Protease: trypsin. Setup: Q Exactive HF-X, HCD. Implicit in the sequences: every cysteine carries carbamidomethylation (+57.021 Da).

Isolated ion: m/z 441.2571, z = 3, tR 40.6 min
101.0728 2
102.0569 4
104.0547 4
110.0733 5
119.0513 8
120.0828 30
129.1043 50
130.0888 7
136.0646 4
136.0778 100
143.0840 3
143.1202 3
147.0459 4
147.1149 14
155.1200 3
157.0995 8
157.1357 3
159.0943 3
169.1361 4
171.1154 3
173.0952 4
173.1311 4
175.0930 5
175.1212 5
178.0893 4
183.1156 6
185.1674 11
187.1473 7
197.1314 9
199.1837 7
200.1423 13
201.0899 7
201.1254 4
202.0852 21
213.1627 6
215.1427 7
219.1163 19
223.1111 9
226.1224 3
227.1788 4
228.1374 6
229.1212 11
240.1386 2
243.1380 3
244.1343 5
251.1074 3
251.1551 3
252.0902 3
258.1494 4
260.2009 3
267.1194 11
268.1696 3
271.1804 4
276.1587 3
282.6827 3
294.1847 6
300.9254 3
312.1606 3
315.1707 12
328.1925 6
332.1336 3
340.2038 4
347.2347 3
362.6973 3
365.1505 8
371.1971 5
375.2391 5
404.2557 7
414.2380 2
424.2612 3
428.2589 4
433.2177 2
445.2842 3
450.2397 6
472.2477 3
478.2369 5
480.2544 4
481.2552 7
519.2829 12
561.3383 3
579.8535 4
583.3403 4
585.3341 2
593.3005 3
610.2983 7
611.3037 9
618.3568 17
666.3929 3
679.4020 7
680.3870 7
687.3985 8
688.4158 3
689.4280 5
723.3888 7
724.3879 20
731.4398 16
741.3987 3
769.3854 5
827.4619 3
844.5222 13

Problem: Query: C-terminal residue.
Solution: The residue is lysine (K).

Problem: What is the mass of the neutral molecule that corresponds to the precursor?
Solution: That works out to 1320.749 Da: (m/z − 1.00728) × 3.

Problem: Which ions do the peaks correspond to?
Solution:
- y1 +K, 147.1149
- y2 +E, 276.1587
- y3 +K, 404.2557
- y4 +D, 519.2829
- y5 +V, 618.3568
- y6 +L, 731.4398
- y7 +L, 844.5222
- y10(2+) +SNI, 579.8535
- b2 +YS, 251.1074
- b3 +N, 365.1505
- b4 +I, 478.2369
- y1-H2O, 129.1043
- y1-NH3, 130.0888
- y2-H2O, 258.1494
- a2, 223.1111
- a4, 450.2397
- int SNI, 315.1707
- int LVD, 328.1925
- int SNIL, 428.2589
- int VDKE, 472.2477
- immonium E, 102.0569
- immonium Y, 136.0778

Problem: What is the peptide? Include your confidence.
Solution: YSNILLVDKEK
Estimated probability: 0.99

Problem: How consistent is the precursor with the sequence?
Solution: +15.5 ppm, based on a calculated m/z of 441.2502.

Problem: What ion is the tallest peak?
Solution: The m/z 136.0778 peak is immonium Y, meaning the immonium ion of tyrosine.

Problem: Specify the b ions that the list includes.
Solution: b2, b3 and b4.

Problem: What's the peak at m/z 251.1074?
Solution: Peak at m/z 251.1074, assigned b2: the first 2 residues (YS), charge 1+.